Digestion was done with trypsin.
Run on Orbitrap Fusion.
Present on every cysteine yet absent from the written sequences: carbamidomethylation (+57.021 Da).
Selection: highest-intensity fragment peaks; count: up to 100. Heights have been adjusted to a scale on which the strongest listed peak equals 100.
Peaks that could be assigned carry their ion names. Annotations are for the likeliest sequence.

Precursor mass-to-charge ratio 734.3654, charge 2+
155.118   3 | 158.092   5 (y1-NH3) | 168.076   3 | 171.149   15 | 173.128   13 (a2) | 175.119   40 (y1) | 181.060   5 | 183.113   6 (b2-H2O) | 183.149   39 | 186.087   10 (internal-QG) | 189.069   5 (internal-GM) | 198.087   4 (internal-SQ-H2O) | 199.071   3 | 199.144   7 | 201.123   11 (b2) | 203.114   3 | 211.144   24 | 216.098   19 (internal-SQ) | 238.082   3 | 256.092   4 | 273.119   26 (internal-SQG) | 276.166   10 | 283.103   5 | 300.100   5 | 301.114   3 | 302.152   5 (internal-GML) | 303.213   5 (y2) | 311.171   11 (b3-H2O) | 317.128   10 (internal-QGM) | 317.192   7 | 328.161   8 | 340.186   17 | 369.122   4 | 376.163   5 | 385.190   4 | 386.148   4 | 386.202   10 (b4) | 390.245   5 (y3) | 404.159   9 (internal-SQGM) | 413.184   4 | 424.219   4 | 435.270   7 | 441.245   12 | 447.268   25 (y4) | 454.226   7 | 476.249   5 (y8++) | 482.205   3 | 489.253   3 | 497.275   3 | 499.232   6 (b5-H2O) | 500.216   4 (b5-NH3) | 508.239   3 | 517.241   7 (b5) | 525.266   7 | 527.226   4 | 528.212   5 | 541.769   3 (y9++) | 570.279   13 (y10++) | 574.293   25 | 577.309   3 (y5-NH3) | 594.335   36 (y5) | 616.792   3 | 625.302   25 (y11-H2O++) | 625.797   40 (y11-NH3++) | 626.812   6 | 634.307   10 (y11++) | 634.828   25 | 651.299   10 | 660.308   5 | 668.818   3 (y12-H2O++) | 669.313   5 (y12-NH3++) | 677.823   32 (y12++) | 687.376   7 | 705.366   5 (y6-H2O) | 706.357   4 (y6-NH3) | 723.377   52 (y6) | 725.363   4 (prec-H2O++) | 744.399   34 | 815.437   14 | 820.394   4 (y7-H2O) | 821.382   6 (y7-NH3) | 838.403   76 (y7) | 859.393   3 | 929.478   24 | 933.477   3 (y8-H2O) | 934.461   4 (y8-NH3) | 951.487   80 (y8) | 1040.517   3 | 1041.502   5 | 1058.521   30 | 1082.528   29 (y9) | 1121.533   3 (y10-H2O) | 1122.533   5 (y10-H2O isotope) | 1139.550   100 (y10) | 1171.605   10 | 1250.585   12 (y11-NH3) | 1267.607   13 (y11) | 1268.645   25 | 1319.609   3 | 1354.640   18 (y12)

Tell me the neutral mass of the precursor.
1466.716 Da, from (m/z − 1.00728) × 2.

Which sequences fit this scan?
ISQGMLDEFGSKR
Confidence: 0.99
Likely also present: VVPLENAGLGAEAAR [z=2] - 199.144: b2 | 317.192: y3 | 574.293: y6 | 687.376: y7 | 744.399: y8 | 815.437: y9 | 929.478: y10 | 1058.521: y11 | 1171.605: y12